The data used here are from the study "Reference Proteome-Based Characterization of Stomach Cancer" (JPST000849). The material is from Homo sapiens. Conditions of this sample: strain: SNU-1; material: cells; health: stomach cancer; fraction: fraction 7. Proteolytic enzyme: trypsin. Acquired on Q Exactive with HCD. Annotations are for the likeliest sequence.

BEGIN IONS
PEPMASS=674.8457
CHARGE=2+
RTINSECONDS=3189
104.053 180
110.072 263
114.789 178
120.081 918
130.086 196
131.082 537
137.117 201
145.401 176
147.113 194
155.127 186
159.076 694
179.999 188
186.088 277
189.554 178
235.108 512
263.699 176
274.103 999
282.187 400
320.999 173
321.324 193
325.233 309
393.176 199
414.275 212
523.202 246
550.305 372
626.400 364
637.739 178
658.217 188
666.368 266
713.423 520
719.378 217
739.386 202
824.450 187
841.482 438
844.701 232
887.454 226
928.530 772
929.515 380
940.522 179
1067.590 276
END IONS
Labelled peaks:
ion	m/z
y1	155.127
y3	325.233
y6	626.400
y7	713.423
y8	841.482
y9	928.530
b2	159.076
b3	274.103
y1-H2O	137.117
y8-NH3	824.450
a2	131.082
int FS	235.108
Imm-F	120.081
ID: SADFSQSTSIGIK(+8)
Conf.: secure
Next best: none close
Chemical formula: C51[13C]6H93N13[15N]2O22
Theoretical neutral mass: 1347.6762 Da
Bond coverage: 8 of 12
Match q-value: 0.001
Source protein: Fanconi anemia group I protein (FANCI, Q9NVI1)
Location: 726-738
Observed mass: 1347.677 Da
Order not shown by the fragments: S1-A2, T8-I10, G11-I12